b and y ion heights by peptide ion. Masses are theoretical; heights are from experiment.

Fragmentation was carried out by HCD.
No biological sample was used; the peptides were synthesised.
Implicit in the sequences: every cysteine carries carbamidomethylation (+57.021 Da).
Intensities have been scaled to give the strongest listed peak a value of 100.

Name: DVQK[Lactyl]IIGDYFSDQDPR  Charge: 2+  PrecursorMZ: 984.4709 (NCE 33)
272.172 ... 100% (y2)
543.277 ... 37% (b4)
1199.496 ... 30% (y10)
1312.580 ... 27% (y11)
343.161 ... 14% (b3)
1027.448 ... 12% (y8)
1425.664 ... 11% (y12)
175.119 ... 10% (y1)
515.257 ... 7% (y4)
215.103 ... 7% (b2)
656.361 ... 7% (b5)
717.316 ... 7% (y6)
864.385 ... 5% (y7)
1142.475 ... 4% (y9)
941.494 ... 4% (b8)
630.284 ... 2% (y5)
1625.781 ... 2% (y13)
769.445 ... 2% (b6)

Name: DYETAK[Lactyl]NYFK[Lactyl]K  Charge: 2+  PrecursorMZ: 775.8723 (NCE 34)
347.229 ... 100% (y2)
279.098 ... 84% (b2)
771.404 ... 63% (y5)
971.520 ... 62% (y6)
494.297 ... 57% (y3)
1143.604 ... 51% (y8)
657.361 ... 45% (y4)
1042.557 ... 44% (y7)
147.113 ... 43% (y1)
1272.647 ... 21% (y9)
408.140 ... 20% (b3)
509.188 ... 13% (b4)
386.205 ... 13% (y5 2+)
780.341 ... 5% (b6)
486.263 ... 4% (y6 2+)

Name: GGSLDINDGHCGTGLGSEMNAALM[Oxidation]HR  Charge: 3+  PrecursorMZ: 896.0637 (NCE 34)
828.414 ... 100% (y7)
202.082 ... 76% (b3)
643.334 ... 75% (y5)
959.455 ... 72% (y8)
1232.551 ... 70% (y11)
175.119 ... 69% (y1)
430.193 ... 61% (b5)
714.372 ... 61% (y6)
572.297 ... 57% (y4)
312.178 ... 53% (y2)
459.213 ... 47% (y3)
1088.498 ... 38% (y9)
1175.530 ... 26% (y10)
1402.657 ... 22% (y13)
966.428 ... 22% (b10)
1341.549 ... 19% (b14)
1560.726 ... 18% (y15)
1511.654 ... 18% (b16)
957.922 ... 17% (y18 2+)
315.166 ... 16% (b4)
414.711 ... 14% (y7 2+)
543.277 ... 14% (b6)
1345.635 ... 11% (y12)
480.231 ... 10% (y8 2+)
701.832 ... 8% (y13 2+)
616.779 ... 8% (y11 2+)
357.689 ... 8% (y6 2+)
1284.527 ... 7% (b13)
772.347 ... 6% (b8)
544.752 ... 5% (y9 2+)
115.050 ... 3% (b2)

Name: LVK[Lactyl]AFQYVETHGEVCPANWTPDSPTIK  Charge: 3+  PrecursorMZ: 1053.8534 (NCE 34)
757.409 ... 100% (y7)
545.329 ... 61% (y5)
413.276 ... 58% (b3)
858.457 ... 42% (y8)
458.297 ... 39% (y4)
1326.669 ... 34% (y12)
1044.536 ... 21% (y9)
1158.579 ... 20% (y10)
147.113 ... 17% (y1)
213.160 ... 15% (b2)
484.313 ... 15% (b4)
260.197 ... 11% (y2)
1229.616 ... 11% (y11)
660.356 ... 5% (y6)
1574.785 ... 5% (b13)
1673.853 ... 5% (b14)

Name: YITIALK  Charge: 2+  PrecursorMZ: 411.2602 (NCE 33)
260.197 ... 100% (y2)
378.202 ... 76% (b3)
147.113 ... 64% (y1)
277.155 ... 24% (b2)
491.286 ... 6% (b4)
562.324 ... 6% (b5)

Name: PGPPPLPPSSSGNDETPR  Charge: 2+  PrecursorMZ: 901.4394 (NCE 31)
1243.555 ... 100% (y12)
824.402 ... 81% (y16 2+)
775.876 ... 73% (y15 2+)
155.081 ... 48% (b2)
559.324 ... 44% (b6)
1453.692 ... 35% (y14)
622.281 ... 29% (y12 2+)
349.187 ... 27% (b4)
1550.745 ... 19% (y15)
252.134 ... 19% (b3)
1146.502 ... 16% (y11)
502.262 ... 15% (y4)
852.913 ... 7% (y17 2+)
446.240 ... 7% (b5)
373.219 ... 6% (y3)
573.755 ... 5% (y11 2+)
272.172 ... 4% (y2)
1049.449 ... 4% (y10)
727.350 ... 4% (y14 2+)
656.377 ... 3% (b7)
1356.639 ... 3% (y13)
962.417 ... 3% (y9)
175.119 ... 2% (y1)
788.353 ... 2% (y7)
1300.617 ... 2% (b14)
875.385 ... 2% (y8)
678.823 ... 1% (y13 2+)
1647.797 ... 1% (y16)
840.461 ... 1% (b9)
1627.760 ... 1% (b17)
1530.707 ... 1% (b16)
1704.819 ... 1% (y17)
617.289 ... 1% (y5)

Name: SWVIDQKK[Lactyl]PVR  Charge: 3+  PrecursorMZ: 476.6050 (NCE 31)
175.119 ... 100% (y1)
571.356 ... 33% (y4)
577.848 ... 24% (y9 2+)
274.119 ... 21% (b2)
528.314 ... 19% (y8 2+)
471.772 ... 14% (y7 2+)
371.240 ... 13% (y3)
942.537 ... 12% (y7)
373.187 ... 8% (b3)
699.451 ... 4% (y5)
827.510 ... 2% (y6)
274.187 ... 2% (y2)
186.124 ... 2% (y3 2+)
414.259 ... 1% (y6 2+)
286.182 ... 1% (y4 2+)
429.229 ... 1% (b7 2+)
1055.621 ... 1% (y8)

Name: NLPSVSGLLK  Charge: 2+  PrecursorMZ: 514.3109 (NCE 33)
800.488 ... 100% (y8)
400.747 ... 48% (y8 2+)
228.134 ... 47% (b2)
147.113 ... 30% (y1)
703.435 ... 25% (y7)
517.334 ... 15% (y5)
616.403 ... 13% (y6)
430.302 ... 8% (y4)
260.197 ... 5% (y2)
325.187 ... 4% (b3)